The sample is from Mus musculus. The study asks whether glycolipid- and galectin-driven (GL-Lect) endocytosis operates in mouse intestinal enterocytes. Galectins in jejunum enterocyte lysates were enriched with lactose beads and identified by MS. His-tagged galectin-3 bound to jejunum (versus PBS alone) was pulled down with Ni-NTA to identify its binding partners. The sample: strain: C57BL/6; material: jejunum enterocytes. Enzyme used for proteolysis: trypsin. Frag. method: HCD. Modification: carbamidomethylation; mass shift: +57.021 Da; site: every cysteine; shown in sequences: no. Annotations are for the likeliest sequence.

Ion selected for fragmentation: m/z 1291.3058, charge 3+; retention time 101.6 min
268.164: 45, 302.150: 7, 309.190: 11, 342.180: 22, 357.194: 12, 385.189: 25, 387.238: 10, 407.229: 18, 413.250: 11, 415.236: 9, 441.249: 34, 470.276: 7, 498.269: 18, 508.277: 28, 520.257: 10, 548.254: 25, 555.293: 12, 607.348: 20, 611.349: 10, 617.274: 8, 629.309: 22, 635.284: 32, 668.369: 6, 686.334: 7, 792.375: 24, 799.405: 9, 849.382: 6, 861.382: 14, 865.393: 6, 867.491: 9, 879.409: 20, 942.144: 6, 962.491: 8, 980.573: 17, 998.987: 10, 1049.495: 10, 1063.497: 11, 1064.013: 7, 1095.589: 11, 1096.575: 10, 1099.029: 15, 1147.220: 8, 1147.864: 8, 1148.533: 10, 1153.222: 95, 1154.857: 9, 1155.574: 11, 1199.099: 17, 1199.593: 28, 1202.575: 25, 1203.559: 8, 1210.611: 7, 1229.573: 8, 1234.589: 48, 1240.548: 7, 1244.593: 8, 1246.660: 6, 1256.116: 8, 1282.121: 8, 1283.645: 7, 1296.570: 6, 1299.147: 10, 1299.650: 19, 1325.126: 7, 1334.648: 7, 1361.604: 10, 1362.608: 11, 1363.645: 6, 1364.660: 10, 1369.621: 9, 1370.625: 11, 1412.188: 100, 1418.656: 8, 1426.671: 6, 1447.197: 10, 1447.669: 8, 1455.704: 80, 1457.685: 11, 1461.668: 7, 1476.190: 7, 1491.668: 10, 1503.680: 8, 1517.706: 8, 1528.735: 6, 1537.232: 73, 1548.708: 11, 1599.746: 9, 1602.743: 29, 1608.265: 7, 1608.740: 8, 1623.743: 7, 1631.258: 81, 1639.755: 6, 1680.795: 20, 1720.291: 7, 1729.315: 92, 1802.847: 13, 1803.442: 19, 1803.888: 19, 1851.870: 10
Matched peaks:
268.164  b3
407.229  y3
415.236  b4
498.269  int PFPVG
508.277  y4
607.348  y5
611.349  b6
668.369  b7
799.405  b8
867.491  y7
962.491  b9
980.573  y8
998.987  y17^2
1049.495  b10
1063.497  y18^2
1095.589  y9
1099.029  y19^2
1155.574  y20^2
1199.099  y21^2
1199.593  y21^2 isotope
1210.611  y10
1234.589  y33^3
1246.660  y22-18^2
1299.147  y23^2
1299.650  y23^2 isotope
1362.608  b13
1363.645  y24^2
1412.188  y25^2
1447.197  y26-17^2
1455.704  y26^2
1457.685  b14-18
1528.735  y27-17^2
1537.232  y27^2
1602.743  y28^2
1631.258  y29^2
1680.795  y30^2
1720.291  y31-18^2
1729.315  y31^2
1802.847  y32^2
Suggested sequence: GIPFPVGMYSPESLSLAENTSNVRDDDIFIVTYPK, high, 99%
Modified residues: none; Calculated monoisotopic mass: 3870.9026 Da; Precursor mass error: -1.8 ppm; Intensity explained: 55%; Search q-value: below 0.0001; Protein's organism: Mus musculus; Observed mass: 3870.896 Da; Order not shown by the fragments: G1-I2, N19-D25, F29-I30, Y33-K35